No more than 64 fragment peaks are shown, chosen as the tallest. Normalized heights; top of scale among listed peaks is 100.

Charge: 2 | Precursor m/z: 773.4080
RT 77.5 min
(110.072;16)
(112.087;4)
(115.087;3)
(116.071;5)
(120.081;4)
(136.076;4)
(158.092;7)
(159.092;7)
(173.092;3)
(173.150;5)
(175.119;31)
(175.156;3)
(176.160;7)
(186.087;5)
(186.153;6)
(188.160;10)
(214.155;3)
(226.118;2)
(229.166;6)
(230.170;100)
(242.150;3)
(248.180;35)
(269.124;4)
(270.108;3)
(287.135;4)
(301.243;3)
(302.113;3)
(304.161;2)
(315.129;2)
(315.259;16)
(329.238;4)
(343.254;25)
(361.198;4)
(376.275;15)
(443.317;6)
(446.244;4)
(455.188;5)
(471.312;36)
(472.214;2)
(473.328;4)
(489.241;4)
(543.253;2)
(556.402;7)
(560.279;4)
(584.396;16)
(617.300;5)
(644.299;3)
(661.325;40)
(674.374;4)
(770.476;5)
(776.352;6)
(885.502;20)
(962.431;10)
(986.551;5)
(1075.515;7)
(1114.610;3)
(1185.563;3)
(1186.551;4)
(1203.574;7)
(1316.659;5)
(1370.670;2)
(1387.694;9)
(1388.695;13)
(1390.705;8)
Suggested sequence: [TMT6plex]-LQIWDTAGQER (good, 95%)
Formula: C65[13C]4H109N18[15N]O21; Calculated monoisotopic mass: 1544.8150 Da; Measured neutral mass: 1544.801 Da; Order taken from the database: none
Fragment ions: [(230.170, "cleaved tag"), (661.325, "y6"), (471.312, "b2"), (175.119, "y1"), (343.254, "b1"), (885.502, "b5"), (584.396, "b3"), (315.259, "a1"), (962.431, "y8"), (158.092, "y1-NH3"), (1075.515, "y9"), (556.402, "a3"), (159.092, "imm W"), (1203.574, "y10"), (443.317, "a2"), (776.352, "y7"), (986.551, "b6"), (770.476, "b4"), (186.087, "internal-GQ"), (112.087, "imm R-NH3"), (287.135, "y2-NH3"), (489.241, "y4"), (560.279, "y5"), (1186.551, "y10-NH3"), (1114.610, "b8"), (644.299, "y6-NH3"), (173.092, "internal-TA"), (214.155, "internal-QI-CO"), (242.150, "internal-QI"), (1185.563, "y10-H2O"), (302.113, "internal-WD"), (304.161, "y2"), (543.253, "y5-NH3"), (315.129, "internal-GQE"), (472.214, "y4-NH3")]

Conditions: The sample originates from Equus caballus. Conditions of this sample: strain: Thoroughbred; material: gluteus medius muscle; mixed groups: 5 RER-susceptible and 5 control horses in one TMT11 multiplex. The protease used was trypsin. The spectra were recorded on Q Exactive HF.